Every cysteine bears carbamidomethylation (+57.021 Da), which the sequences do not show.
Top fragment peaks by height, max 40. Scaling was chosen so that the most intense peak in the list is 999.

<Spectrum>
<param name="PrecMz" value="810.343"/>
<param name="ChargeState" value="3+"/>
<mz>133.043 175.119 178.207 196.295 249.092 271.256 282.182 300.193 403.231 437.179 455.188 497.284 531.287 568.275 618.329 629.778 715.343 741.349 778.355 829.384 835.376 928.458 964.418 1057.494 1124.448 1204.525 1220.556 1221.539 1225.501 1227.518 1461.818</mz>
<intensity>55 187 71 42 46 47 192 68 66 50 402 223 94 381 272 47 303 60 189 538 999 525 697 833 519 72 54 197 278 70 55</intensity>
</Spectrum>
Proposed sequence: [Acetyl]-SSTHIFNVEM[Oxidation]TCEGCSGAVER
Probability correct: 0.99
Matched intensity: 85%; Backbone bonds with an ion: 15 of 20; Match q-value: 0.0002; Neutral mass: 2428.007 Da
Ion assignments: y(1) (175.119) | y(3) (403.231) | y(5) (531.287) | y(6) (618.329) | y(7) (778.355) | y(8) (835.376) | y(9) (964.418) | y(10) (1124.448) | y(11) (1225.501) | b(4) (455.188) | b(5) (568.275) | b(6) (715.343) | b(7) (829.384) | b(8) (928.458) | b(9) (1057.494) | b(10) (1204.525) | b(4)-H2O (437.179) | internal-M[Oxidation]T (249.092) | imm C(cam) (133.043)

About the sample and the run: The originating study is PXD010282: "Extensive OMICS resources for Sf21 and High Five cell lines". The study's record names Spodoptera frugiperda and Trichoplusia ni. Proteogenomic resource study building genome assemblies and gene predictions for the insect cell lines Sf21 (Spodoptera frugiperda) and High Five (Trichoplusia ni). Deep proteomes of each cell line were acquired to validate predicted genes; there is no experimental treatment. Conditions of this sample: strain: High Five; material: cells; extract: tryptic peptides, high pH reversed-phase prefractionated; method: MaxQuant Andromeda peak list, HCD FTMS. The digestion used trypsin. Fragment peaks have been charge-reduced to 1+ wherever their charge could be determined.